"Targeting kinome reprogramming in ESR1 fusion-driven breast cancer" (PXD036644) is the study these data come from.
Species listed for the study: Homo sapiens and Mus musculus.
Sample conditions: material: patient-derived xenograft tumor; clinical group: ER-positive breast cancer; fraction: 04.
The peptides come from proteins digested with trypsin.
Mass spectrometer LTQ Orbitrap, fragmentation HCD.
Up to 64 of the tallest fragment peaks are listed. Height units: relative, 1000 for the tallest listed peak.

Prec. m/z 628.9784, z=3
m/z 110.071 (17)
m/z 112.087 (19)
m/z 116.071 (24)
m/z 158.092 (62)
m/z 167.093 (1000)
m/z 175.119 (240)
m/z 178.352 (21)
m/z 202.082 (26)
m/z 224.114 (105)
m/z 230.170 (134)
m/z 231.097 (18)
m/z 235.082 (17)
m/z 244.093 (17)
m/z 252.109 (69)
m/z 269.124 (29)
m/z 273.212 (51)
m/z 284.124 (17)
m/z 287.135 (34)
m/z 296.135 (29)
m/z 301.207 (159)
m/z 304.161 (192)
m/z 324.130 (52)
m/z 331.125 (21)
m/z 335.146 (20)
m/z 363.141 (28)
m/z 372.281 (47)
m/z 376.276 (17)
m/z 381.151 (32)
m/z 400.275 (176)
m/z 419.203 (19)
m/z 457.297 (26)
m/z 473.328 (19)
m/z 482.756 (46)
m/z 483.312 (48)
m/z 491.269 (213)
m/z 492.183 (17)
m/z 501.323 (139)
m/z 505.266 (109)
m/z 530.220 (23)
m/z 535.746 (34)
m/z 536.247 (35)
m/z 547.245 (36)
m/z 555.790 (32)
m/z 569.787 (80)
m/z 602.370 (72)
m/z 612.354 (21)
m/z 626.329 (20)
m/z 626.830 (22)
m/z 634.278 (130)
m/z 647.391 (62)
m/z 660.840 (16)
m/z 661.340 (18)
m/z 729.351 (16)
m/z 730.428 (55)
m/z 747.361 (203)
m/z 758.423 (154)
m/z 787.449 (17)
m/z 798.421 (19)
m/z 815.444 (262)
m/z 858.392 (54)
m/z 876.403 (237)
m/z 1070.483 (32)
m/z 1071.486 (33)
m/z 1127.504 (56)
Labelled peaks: y1 175.119, y2 304.161, y4 547.245, y5 634.278, y6 747.361, y7 876.403, y8 1070.483, y8^2+ 535.746, y9 1127.504, b1 301.207, b2 400.275, b3 501.323, b5 758.423, b6 815.444, b7^2+ 505.266, b8^2+ 569.787, b9^2+ 626.329, y1-17 158.092, y2-17 287.135, y4-17 530.220, y6-18 729.351, y7-18 858.392, b3-18 483.312, b4-18 612.354, b6-17 798.421, b10-18^2+ 660.840, a1 273.212, a2 372.281, a3 473.328, a5 730.428, a6 787.449, SN internal 202.082, GH[Carbamidomethyl]-28 internal 224.114, TE internal 231.097, NE internal 244.093, GH[Carbamidomethyl] internal 252.109, H[Carbamidomethyl]E-28 internal 296.135, H[Carbamidomethyl]E internal 324.130, SNE internal 331.125, GH[Carbamidomethyl]E-18 internal 363.141, GH[Carbamidomethyl]E internal 381.151, immonium H 110.071, immonium R-17 112.087, tag ion 230.170, y8^2+ iso1 536.247, b9^2+ iso1 626.830, b10-18^2+ iso1 661.340, y8 iso1 1071.486
Candidates:
#1 [TMT6plex]-AVTEQGH[Carbamidomethyl]ELSNEER [0.90]
Modifications: a TMT 6/10/11-plex tag on the N-terminus and carbamidomethylation on H7
Calculated mass: 1883.9176 Da
Precursor mass error: -2.3 ppm
Bonds covered: 11 of 13
Observed mass: 1883.913 Da
Residues the ladder does not order: E4-Q5, N11-E12